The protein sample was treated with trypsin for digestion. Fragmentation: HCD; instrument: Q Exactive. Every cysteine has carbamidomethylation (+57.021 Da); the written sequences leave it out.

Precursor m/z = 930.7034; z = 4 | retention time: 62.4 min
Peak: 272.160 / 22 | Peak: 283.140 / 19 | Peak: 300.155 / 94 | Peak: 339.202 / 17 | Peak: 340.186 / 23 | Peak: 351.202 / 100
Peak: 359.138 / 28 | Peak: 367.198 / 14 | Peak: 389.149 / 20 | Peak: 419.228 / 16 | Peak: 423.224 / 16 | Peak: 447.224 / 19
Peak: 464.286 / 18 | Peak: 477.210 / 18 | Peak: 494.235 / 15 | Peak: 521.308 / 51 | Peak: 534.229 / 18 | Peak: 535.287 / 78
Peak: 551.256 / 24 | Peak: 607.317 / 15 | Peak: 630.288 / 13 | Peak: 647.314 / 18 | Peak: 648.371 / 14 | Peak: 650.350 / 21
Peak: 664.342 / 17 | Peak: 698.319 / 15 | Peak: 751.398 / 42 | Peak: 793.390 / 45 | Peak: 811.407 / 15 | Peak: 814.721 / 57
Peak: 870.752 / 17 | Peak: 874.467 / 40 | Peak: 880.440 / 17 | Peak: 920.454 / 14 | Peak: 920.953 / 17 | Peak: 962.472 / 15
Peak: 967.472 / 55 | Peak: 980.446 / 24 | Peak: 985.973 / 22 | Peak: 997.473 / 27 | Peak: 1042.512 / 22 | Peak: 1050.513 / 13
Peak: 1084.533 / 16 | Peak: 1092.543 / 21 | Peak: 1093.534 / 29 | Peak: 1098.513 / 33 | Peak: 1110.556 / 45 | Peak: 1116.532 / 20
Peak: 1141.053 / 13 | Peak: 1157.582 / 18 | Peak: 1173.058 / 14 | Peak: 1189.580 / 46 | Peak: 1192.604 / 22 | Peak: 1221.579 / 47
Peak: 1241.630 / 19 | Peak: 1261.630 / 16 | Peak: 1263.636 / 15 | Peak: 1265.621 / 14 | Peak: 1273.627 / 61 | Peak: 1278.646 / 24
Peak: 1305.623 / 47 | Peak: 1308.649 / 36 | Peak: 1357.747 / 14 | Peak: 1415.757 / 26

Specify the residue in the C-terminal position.
Lysine (K).

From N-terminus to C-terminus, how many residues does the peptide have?
The peptide is 34 residues long.

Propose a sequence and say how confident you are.
#1 GELFGPNGPQLPAPNM(ox)LMM(ox)DRIPLMSETEGLFGK: 85%
#2 GELFGPNGPQLPAPNMLM(ox)M(ox)DRIPLMSETEGLFGK: 10%
#3 GELFGPNGPQLPAPNM(ox)LM(ox)MDRIPLMSETEGLFGK: 5%

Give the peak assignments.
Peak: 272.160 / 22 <a(3)+> | Peak: 283.140 / 19 <int(GPQ)> | Peak: 300.155 / 94 <b(3)+> | Peak: 339.202 / 17 <int(PQL)> | Peak: 340.186 / 23 <?> | Peak: 351.202 / 100 <y(3)+>
Peak: 359.138 / 28 <int(PNM(ox))> | Peak: 367.198 / 14 <y(7)-H2O++> | Peak: 389.149 / 20 <?> | Peak: 419.228 / 16 <a(4)+> | Peak: 423.224 / 16 <?> | Peak: 447.224 / 19 <b(4)+>
Peak: 464.286 / 18 <y(4)+> | Peak: 477.210 / 18 <?> | Peak: 494.235 / 15 <int(PNGPQ)> | Peak: 521.308 / 51 <y(5)+> | Peak: 534.229 / 18 <?> | Peak: 535.287 / 78 <?>
Peak: 551.256 / 24 <?> | Peak: 607.317 / 15 <int(PNGPQL)> | Peak: 630.288 / 13 <?> | Peak: 647.314 / 18 <?> | Peak: 648.371 / 14 <?> | Peak: 650.350 / 21 <y(6)+>
Peak: 664.342 / 17 <?> | Peak: 698.319 / 15 <b(7)-NH3+> | Peak: 751.398 / 42 <y(7)+> | Peak: 793.390 / 45 <?> | Peak: 811.407 / 15 <?> | Peak: 814.721 / 57 <y(21)+++>
Peak: 870.752 / 17 <y(23)+++> | Peak: 874.467 / 40 <?> | Peak: 880.440 / 17 <y(8)+> | Peak: 920.454 / 14 <y(16)++> | Peak: 920.953 / 17 <y(16)++ isotope> | Peak: 962.472 / 15 <?>
Peak: 967.472 / 55 <y(9)+> | Peak: 980.446 / 24 <b(10)-NH3+> | Peak: 985.973 / 22 <y(17)++> | Peak: 997.473 / 27 <b(10)+> | Peak: 1042.512 / 22 <y(18)++> | Peak: 1050.513 / 13 <?>
Peak: 1084.533 / 16 <?> | Peak: 1092.543 / 21 <b(11)-H2O+> | Peak: 1093.534 / 29 <b(11)-NH3+> | Peak: 1098.513 / 33 <y(10)+> | Peak: 1110.556 / 45 <b(11)+> | Peak: 1116.532 / 20 <?>
Peak: 1141.053 / 13 <y(20)-CH4SO++> | Peak: 1157.582 / 18 <?> | Peak: 1173.058 / 14 <y(20)++> | Peak: 1189.580 / 46 <y(21)-CH4SO++> | Peak: 1192.604 / 22 <?> | Peak: 1221.579 / 47 <y(21)++>
Peak: 1241.630 / 19 <?> | Peak: 1261.630 / 16 <b(13)-NH3+> | Peak: 1263.636 / 15 <?> | Peak: 1265.621 / 14 <?> | Peak: 1273.627 / 61 <y(23)-CH4SO++> | Peak: 1278.646 / 24 <b(13)+>
Peak: 1305.623 / 47 <y(23)++> | Peak: 1308.649 / 36 <y(12)+> | Peak: 1357.747 / 14 <?> | Peak: 1415.757 / 26 <?>

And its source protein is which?
3-hydroxydecanoyl-[acyl-carrier-protein] dehydratase (fabA, B6ELS3), residues 19 to 52.

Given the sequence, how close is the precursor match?
m/z (calc) = 930.7040; error = -0.6 ppm.